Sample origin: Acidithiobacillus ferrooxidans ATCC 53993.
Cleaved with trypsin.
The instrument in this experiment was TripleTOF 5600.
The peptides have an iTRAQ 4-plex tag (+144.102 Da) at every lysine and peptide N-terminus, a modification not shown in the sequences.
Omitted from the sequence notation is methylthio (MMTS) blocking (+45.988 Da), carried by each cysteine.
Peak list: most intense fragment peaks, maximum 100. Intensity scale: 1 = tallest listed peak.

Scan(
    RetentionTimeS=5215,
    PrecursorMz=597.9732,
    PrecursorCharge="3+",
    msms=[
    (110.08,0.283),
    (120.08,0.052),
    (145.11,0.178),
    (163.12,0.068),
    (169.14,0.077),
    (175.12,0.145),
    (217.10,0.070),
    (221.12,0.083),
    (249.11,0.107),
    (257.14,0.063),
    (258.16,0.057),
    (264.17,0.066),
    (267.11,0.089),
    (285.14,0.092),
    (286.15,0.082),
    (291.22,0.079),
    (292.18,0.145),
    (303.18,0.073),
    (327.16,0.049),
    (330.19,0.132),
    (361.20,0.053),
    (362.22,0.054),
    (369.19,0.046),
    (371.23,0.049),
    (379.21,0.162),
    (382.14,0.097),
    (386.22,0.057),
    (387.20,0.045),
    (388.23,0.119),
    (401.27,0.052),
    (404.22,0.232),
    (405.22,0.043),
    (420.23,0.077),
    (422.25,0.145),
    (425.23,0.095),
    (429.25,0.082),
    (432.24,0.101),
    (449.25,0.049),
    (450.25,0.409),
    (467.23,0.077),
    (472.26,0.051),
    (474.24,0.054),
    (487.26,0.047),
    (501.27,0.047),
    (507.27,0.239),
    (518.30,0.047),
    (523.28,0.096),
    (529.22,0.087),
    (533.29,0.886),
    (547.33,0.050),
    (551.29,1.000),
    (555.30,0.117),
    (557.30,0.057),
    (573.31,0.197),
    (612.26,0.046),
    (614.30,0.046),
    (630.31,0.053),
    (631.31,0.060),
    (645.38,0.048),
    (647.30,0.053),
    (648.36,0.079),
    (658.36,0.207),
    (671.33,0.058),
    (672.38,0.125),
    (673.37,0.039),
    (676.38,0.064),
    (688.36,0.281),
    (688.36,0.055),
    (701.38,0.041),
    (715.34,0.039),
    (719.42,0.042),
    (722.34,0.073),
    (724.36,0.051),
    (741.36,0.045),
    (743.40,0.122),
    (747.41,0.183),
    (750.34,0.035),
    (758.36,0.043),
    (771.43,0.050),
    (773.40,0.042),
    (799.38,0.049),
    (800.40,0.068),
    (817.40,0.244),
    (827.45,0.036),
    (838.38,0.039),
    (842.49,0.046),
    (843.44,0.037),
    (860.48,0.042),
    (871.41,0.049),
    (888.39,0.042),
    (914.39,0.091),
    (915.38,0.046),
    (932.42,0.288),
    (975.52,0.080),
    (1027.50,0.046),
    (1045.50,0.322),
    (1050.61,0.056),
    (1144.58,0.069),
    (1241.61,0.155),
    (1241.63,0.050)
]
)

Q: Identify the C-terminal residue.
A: R (arginine).

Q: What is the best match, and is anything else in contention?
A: FSATPVLDEHFTQR
Estimated probability: 99%

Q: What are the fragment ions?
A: y(1)+ (175.12); internal HF-CO (257.14); internal HF (285.14); y(2)-NH3+ (286.15); b(1)+ (292.18); y(2)+ (303.18); b(2)-H2O+ (361.20); b(2)+ (379.21); y(3)-H2O+ (386.22); y(3)-NH3+ (387.20); y(3)+ (404.22); a(3)+ (422.25); b(3)-H2O+ (432.24); b(3)+ (450.25); b(4)-H2O+ (533.29); b(4)+ (551.29); b(5)+ (648.36); y(5)-NH3+ (671.33); y(5)+ (688.36); b(6)+ (747.41); y(6)-H2O+ (799.38); b(13)-H2O++ (800.40); y(6)+ (817.40); b(7)-H2O+ (842.49); y(7)-NH3+ (915.38); y(7)+ (932.42); b(8)+ (975.52); y(8)-H2O+ (1027.50); y(8)+ (1045.50); y(9)+ (1144.58); b(10)+ (1241.63)

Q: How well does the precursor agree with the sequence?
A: Compared with the calculated m/z (597.9764), the error amounts to -5.3 ppm.

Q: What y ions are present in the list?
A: y1, y2, y3, y5, y6, y7, y8 and y9.

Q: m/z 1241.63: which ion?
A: The signal at m/z 1241.63 is annotated b(10)+: the first 10 residues (FSATPVLDEH), charge 1+.